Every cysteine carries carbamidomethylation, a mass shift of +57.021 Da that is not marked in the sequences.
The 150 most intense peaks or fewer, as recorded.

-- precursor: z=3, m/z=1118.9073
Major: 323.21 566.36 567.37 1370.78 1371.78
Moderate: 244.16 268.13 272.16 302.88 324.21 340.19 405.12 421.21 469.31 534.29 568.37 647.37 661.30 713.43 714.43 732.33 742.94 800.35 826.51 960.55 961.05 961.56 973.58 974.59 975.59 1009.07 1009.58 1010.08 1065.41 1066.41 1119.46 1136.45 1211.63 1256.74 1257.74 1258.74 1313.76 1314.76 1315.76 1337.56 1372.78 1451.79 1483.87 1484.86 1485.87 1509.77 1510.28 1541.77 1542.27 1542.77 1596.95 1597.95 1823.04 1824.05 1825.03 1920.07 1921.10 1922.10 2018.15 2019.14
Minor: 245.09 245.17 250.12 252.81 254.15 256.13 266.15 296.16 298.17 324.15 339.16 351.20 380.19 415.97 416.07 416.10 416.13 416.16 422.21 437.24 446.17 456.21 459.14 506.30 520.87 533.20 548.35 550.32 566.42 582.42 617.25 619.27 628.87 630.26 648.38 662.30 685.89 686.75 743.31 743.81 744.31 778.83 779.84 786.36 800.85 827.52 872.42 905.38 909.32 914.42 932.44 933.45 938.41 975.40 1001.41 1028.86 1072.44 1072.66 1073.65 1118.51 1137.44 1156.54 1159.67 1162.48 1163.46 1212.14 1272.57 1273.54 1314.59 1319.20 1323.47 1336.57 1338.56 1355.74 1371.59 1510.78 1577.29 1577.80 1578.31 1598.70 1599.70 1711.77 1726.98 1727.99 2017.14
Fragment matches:
1256.74: y11
628.87: y11²⁺
1370.78: y12 +N
685.89: y12²⁺
1483.87: y13 +L
1920.07: y16 +CIY
1211.63: y21²⁺
932.44: b8
933.45: b8+i
1212.14: y21²⁺+i
1257.74: y11+i
1258.74: y11+2i
1371.78: y12+i
1372.78: y12+2i
1484.86: y13+i
1485.87: y13+2i
Candidate: YDKLTVPDDMAANCIYLNIPSKGHVLLHR as its M+1 isotope (35%)
Measured neutral mass: 3353.700 Da (M+1 peak)

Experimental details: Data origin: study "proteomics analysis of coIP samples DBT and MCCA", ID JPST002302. Source organism: Mus musculus. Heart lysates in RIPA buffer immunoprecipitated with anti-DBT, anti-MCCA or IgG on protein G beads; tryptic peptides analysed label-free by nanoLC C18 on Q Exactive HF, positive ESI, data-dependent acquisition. Sample details: treatment: anti-DBT antibody pull-down. The digest was prepared with trypsin. Ion dissociation was performed by HCD.